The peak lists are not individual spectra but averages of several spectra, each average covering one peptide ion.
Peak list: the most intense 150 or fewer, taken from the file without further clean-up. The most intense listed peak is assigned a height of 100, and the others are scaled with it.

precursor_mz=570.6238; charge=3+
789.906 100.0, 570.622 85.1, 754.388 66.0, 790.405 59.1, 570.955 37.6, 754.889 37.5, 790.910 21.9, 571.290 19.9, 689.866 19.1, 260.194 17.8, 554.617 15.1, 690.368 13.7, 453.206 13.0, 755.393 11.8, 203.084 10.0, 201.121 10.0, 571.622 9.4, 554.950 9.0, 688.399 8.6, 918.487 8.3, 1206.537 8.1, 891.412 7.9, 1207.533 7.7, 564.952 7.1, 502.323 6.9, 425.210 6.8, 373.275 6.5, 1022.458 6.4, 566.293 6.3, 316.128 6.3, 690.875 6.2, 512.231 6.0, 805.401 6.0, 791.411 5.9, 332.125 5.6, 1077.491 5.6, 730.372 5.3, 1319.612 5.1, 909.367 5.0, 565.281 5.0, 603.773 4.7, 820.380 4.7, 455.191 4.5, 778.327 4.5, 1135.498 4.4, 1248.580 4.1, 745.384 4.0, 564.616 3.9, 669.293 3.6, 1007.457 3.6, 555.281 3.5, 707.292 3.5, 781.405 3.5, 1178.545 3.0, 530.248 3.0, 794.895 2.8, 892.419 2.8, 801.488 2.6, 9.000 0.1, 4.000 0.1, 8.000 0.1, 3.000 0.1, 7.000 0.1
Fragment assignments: 260.194 y2+ +LK, 373.275 y3+ +L, 502.323 y4+ +E, 688.399 y5+ +W, 801.488 y6+ +L, 689.866 y10++, 754.388 y11++ +E, 789.906 y12++ +A, 203.084 b2+ +MA, 332.125 b3+ +E, 909.367 b7+, 455.191 b7++, 1022.458 b8+ +L, 669.293 b10++ +WE, 745.384 y11-H2O++, 781.405 y12-NH3++, 564.616 precursor-H2O+++, 564.952 precursor-NH3+++, 570.622 precursor+++, 316.128 internal WE, 565.281 precursor-NH3+++ iso1, 570.955 precursor+++ iso1, 571.290 precursor+++ iso2, 571.622 precursor+++ iso3, 690.368 y10++ iso1, 690.875 y10++ iso2, 754.889 y11++ iso1, 755.393 y11++ iso2, 790.405 y12++ iso1, 790.910 y12++ iso2, 791.411 y12++ iso3
Matches:
#1 MAEYREELWELLK (confidence 99%)
Formula: C78H120N18O23S
Backbone bonds with an ion: 8 of 12
Order taken from the database: Y4-E7, L12-K13

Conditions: The biological source of the sample is Zea mays. The data were collected using CID fragmentation.